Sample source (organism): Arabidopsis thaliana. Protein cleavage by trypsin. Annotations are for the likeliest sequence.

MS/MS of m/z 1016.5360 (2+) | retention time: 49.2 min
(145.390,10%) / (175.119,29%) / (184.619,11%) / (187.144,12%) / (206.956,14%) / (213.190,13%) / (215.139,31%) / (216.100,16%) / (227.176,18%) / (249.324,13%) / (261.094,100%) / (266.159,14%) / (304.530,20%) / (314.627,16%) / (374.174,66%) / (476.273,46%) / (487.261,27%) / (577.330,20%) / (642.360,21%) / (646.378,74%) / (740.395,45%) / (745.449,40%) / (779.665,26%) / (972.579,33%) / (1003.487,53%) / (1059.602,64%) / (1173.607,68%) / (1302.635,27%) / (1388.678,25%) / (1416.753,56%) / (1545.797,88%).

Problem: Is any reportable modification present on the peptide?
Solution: No, nothing to report.

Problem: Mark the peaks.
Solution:
* 227.176 = LL internal
* 261.094 = b2+
* 374.174 = b3+
* 476.273 = y4+
* 487.261 = b4+
* 642.360 = y12-H2O++
* 646.378 = y6+
* 745.449 = y7+
* 972.579 = y9+
* 1059.602 = y10+
* 1416.753 = y13+
* 1545.797 = y14+

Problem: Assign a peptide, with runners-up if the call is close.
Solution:
#1 MELLEDELSNIVGLSELK (confidence 99%)

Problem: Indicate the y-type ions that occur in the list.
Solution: y4, y6, y7, y9, y10, y13 and y14.

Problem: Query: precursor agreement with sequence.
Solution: +6.3 ppm, based on a calculated m/z of 1016.5296.

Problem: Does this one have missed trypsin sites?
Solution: No missed sites.